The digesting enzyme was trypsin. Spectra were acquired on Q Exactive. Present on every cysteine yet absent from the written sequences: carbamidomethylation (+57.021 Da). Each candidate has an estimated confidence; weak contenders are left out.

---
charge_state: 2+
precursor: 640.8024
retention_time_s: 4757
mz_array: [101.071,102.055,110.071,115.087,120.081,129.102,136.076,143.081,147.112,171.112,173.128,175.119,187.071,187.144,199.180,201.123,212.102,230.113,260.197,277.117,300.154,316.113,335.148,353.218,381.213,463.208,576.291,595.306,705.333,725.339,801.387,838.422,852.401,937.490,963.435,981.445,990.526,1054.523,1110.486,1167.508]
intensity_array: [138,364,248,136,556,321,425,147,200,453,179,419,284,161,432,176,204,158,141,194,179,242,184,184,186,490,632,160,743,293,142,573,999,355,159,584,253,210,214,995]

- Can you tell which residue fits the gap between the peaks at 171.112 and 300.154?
  They sit 129.042 apart, and that matches glutamate (E) (residue mass 129.043).

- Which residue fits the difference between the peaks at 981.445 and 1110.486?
  Measured gap 129.041 versus residue mass 129.043: a match to glutamate (E).

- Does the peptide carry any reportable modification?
  No reportable modification.

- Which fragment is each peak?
  m/z 175.119: y1+
m/z 335.148: y2+
m/z 463.208: y3+
m/z 576.291: y4+
m/z 705.333: y5+
m/z 852.401: y6+
m/z 981.445: y7+
m/z 1110.486: y8+
m/z 1167.508: y9+
m/z 171.112: b2+
m/z 300.154: b3+
m/z 963.435: y7-H2O+
m/z 187.071: internal-GE
m/z 277.117: internal-EF
m/z 316.113: internal-GEE
m/z 101.071: immonium Q
m/z 102.055: immonium E
m/z 120.081: immonium F

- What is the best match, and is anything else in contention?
  IGEEFEIQCR
Assignment confidence: high

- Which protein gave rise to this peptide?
  FLT1 (MEDL_3448, A0A8S3PZ76), residues 152 to 161 (not unique: other genes encoding it, 1).

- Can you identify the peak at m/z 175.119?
  The peak at m/z 175.119 is the ion y1+, which here means the last residue (R), charge 1+.